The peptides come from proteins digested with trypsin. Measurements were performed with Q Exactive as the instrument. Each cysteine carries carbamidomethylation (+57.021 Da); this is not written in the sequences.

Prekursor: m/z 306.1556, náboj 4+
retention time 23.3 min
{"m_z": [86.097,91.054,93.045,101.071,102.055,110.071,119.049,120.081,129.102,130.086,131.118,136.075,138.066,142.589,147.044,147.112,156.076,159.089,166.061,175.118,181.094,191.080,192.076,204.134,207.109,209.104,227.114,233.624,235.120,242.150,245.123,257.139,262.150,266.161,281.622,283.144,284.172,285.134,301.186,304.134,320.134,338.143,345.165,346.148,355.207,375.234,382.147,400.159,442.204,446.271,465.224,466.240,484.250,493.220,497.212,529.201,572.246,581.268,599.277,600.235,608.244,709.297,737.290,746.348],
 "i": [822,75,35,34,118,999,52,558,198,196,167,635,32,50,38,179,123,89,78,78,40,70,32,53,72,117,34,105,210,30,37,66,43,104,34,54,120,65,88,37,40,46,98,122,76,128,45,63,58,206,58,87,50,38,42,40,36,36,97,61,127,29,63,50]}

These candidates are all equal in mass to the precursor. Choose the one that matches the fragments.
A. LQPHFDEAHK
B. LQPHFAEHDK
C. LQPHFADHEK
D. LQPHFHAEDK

Answer A: LQPHFDEAHK.

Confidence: high
Peaks accounted for: 147.112 is y1 +K, 284.172 is y2 +H, 142.589 is y2^2, 355.207 is y3 +A, 484.250 is y4 +E, 599.277 is y5 +D, 746.348 is y6 +F, 442.204 is y7^2 +H, 242.150 is b2 +LQ, 129.102 is y1-H2O, 130.086 is y1-NH3, 266.161 is y2-H2O, 466.240 is y4-H2O, 233.624 is y4-H2O^2, 581.268 is y5-H2O, 209.104 is internal AH, 235.120 is internal PH, 257.139 is internal HF-CO, 285.134 is internal HF, 320.134 is internal EAH-H2O, 338.143 is internal EAH, 400.159 is internal HFD, 497.212 is internal PHFD, 529.201 is internal HFDE, 86.097 is immonium L/I, 101.071 is immonium Q, 102.055 is immonium E, 110.071 is immonium H, 120.081 is immonium F